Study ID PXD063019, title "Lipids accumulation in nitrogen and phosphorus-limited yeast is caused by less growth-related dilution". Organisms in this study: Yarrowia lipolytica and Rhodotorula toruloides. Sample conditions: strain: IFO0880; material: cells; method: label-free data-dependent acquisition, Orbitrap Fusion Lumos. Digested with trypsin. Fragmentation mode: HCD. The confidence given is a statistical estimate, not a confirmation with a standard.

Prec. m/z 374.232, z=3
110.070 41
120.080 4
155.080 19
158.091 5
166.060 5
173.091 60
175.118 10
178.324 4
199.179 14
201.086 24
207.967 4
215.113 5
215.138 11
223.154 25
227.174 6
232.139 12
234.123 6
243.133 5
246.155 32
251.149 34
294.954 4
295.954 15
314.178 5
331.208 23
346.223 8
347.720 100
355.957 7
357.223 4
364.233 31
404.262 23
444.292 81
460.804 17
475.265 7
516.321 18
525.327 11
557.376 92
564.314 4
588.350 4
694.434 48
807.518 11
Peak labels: 175.118 y(1) +R, 232.139 y(2) +G, 331.208 y(3) +V, 444.292 y(4) +L, 557.376 y(5) +I, 694.434 y(6) +H, 347.720 y(6)(2+), 807.518 y(7) +L, 404.262 y(7)(2+), 460.804 y(8)(2+) +L, 525.327 y(9)(2+) +E, 201.086 b(2) +AE, 564.314 b(5) +LLH, 158.091 y(1)-17, 215.113 y(2)-17, 314.178 y(3)-17, 516.321 y(9)-18(2+), 173.091 a(2), 199.179 internal LL-28, 215.138 internal EL-28, 223.154 internal LH-28, 227.174 internal LL, 243.133 internal EL, 251.149 internal LH, 364.233 internal LLH, 110.070 imm. H
Top hit: AELLHILVGR (prob. 0.99)
Modifications: none
Molecular formula: C51H89N15O13
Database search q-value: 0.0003
Order not shown by the fragments: none